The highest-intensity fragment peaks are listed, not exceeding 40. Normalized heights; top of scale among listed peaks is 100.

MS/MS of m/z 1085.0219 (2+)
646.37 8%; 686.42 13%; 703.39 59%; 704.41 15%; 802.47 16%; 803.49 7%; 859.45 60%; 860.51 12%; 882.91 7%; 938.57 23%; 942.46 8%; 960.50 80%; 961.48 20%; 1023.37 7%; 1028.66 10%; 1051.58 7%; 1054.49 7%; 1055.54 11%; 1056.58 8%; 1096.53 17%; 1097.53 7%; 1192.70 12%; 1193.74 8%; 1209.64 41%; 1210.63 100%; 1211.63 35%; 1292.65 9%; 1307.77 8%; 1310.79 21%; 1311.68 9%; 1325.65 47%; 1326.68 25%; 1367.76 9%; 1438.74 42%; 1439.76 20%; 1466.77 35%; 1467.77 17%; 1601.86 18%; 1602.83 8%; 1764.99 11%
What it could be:
  LYQYYLDHLTGVGGGNEGGR: confident
Formula: C96H141N27O31 | Precursor error: +0.3 ppm | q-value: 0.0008
Assignments:
646.37	y7
703.39	y8
802.47	y9
859.45	y10
960.50	y11
1210.63	y13
1325.65	y14
1438.74	y15
1601.86	y16
1764.99	y17
882.91	y17++
1028.66	y19++
1096.53	b8
1209.64	b9
1310.79	b10
1367.76	b11
1466.77	b12
686.42	y8-NH3
1055.54	y12-H2O
1307.77	y14-H2O
1292.65	b10-H2O
942.46	b7-NH3 or y11-H2O
1192.70	b9-NH3 or y13-H2O
704.41	y8 iso1
803.49	y9 iso1
860.51	y10 iso1
961.48	y11 iso1
1097.53	b8 iso1
1211.63	y13 iso1
1311.68	b10 iso1
1326.68	y14 iso1
1439.76	y15 iso1
1467.77	b12 iso1
1602.83	y16 iso1

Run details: Organism of origin: Gallus gallus. Proteins were subjected to digestion with trypsin. The measurements were made on LTQ Orbitrap Velos. Fragment m/z values are accurate only to about 0.5.